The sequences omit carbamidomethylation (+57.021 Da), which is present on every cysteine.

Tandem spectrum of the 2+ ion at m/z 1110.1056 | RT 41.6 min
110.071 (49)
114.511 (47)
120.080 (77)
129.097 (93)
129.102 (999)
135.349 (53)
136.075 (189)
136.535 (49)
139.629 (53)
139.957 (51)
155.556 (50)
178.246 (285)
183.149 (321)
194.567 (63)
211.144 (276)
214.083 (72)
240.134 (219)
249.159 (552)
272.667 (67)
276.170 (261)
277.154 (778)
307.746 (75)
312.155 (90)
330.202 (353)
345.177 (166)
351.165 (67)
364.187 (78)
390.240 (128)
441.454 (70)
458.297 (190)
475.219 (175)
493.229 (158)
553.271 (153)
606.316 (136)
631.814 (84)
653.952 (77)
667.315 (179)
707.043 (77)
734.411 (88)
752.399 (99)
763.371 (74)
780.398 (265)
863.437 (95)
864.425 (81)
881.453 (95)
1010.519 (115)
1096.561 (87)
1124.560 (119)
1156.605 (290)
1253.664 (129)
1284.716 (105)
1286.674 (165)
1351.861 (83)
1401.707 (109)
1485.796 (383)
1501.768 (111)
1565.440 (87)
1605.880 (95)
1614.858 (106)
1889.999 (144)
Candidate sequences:
#1 IYISEKPGNQGVNLTFKPIT 0.90
Modified residues: none | Precursor error: -1.4 ppm | Share of listed intensity explained: 40% | Cleavages seen: 8 of 19 | Precursor neutral mass: 2218.197 Da | Residues whose order the peaks leave open: I1-Y2, S4-E5, P7-V12, N13-T15, P18-T20
Peak labels: 120.080 immonium F; 136.075 immonium Y; 249.159 a2; 277.154 b2; 330.202 y3; 345.177 int(SEK); 364.187 int(YIS); 390.240 b3; 458.297 y4; 493.229 int(YISE); 553.271 int(PGNQGV); 606.316 b5; 734.411 b6; 881.453 b16 2+; 1286.674 b12; 1485.796 y14; 1614.858 b15; 1889.999 b17

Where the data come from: The sample was sourced from Prevotella intermedia ATCC 25611 = DSM 20706. Conditions of this sample: strain: ATCC 25611. The digesting enzyme was trypsin. Spectrometer: Orbitrap Fusion Lumos.